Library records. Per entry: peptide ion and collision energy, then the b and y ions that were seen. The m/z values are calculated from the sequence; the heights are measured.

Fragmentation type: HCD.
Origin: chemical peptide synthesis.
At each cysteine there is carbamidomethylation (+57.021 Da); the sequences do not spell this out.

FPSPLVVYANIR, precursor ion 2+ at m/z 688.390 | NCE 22
175.119 50 y1
245.128 480 b2
288.203 30 y2
332.160 869 b3
402.246 70 y3
429.213 30 b4
473.283 150 y4
474.287 30 y8^2+
522.814 719 y9^2+
542.297 170 b5
566.330 909 y10^2+
614.856 999 y11^2+
636.346 559 y5
641.366 360 b6
735.415 849 y6
740.434 220 b7
834.483 380 y7
903.497 50 b8
947.567 100 y8
974.535 20 b9
1044.620 869 y9
1088.578 20 b10
1131.652 659 y10
1201.662 20 b11
1228.705 20 y11

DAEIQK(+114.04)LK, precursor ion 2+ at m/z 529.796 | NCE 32
147.113 210 y1
187.071 879 b2
260.197 210 y2
316.114 759 b3
372.242 60 y5^2+
429.198 90 b4
502.335 509 y3
630.393 819 y4
743.477 999 y5
872.520 440 y6

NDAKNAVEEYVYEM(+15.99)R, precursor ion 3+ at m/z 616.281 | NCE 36
175.119 158 y1
230.077 200 b2
301.114 126 b3
307.634 63 y4^2+
322.154 221 y2
429.209 74 b4
451.197 231 y3
543.252 105 b5
614.260 999 y4
713.329 473 y5
842.400 137 b8
876.392 189 y6
971.443 210 b9
1005.435 84 y7
1134.477 95 y8

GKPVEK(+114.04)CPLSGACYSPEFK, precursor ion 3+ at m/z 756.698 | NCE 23
147.113 40 y1
186.124 440 b2
283.176 10 b3
294.181 90 y2
382.245 60 b4
457.232 40 b7^2+
465.705 60 y7^2+
501.223 30 y8^2+
505.758 30 b8^2+
511.287 70 b5
520.277 140 y4
529.734 20 y9^2+
562.300 340 b9^2+
573.250 80 y10^2+
605.816 290 b10^2+
607.309 130 y5
634.327 80 b11^2+
669.845 190 b12^2+
678.319 200 y12^2+
749.861 130 b13^2+
753.425 60 b6
758.334 90 y13^2+
770.372 180 y6
831.392 70 b14^2+
874.908 100 b15^2+
879.403 60 y14^2+
913.456 130 b7
930.403 260 y7
943.924 100 y15^2+
987.956 90 b17^2+
993.458 50 y16^2+
1001.440 100 y8
1041.985 999 y17^2+
1058.461 350 y9
1061.490 40 b18^2+
1123.593 50 b9
1145.493 500 y10
1210.625 20 b10
1258.577 20 y11
1338.683 20 b12
1355.630 80 y12